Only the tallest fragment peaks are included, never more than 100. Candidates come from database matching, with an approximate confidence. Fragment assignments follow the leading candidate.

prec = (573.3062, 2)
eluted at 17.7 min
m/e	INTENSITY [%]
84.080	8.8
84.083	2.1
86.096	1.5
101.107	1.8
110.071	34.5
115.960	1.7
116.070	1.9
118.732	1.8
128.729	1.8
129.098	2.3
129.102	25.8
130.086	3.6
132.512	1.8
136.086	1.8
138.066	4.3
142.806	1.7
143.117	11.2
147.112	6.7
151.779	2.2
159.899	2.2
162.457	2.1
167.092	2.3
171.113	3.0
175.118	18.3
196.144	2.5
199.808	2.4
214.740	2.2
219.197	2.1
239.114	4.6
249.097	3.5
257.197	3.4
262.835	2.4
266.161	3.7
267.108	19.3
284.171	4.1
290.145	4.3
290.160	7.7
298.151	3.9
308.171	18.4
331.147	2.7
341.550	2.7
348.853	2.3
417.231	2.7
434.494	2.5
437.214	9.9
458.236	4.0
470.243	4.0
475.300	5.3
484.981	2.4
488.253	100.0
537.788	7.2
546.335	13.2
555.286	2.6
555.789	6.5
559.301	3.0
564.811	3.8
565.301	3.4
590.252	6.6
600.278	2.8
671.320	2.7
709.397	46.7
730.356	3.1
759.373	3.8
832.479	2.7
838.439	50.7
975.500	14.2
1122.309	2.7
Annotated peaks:
  84.08 immonium K-NH3
  101.11 immonium K
  110.07 immonium H
  143.12 a2
  171.11 b2
  175.12 y1
  239.11 internal HE-CO
  249.10 internal HE-H2O
  267.11 internal HE
  290.16 b3-H2O
  308.17 b3
  437.21 b4
  475.30 y4
  488.25 y8^2
  537.79 y9^2
  546.34 y5
  600.28 b5
  671.32 b6
  709.40 y6
  838.44 y7
  975.50 y8
Top hit: AVHEYATAKR, probability 99%
Mods: none; Elemental formula: C50H80N16O15; Mass error: -0.9 ppm; Intensity explained: 71%; Observed mass: 1144.598 Da

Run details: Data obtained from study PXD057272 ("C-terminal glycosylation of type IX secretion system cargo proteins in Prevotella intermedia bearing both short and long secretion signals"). Sample origin: Prevotella intermedia ATCC 25611 = DSM 20706. The sample: strain: ATCC 25611; medium: brain-heart infusion and tryptic soy broth with hemin, vitamin K and cysteine; time: 24 h growth. Peptides were generated by digestion with trypsin. The data come from Orbitrap Fusion Lumos.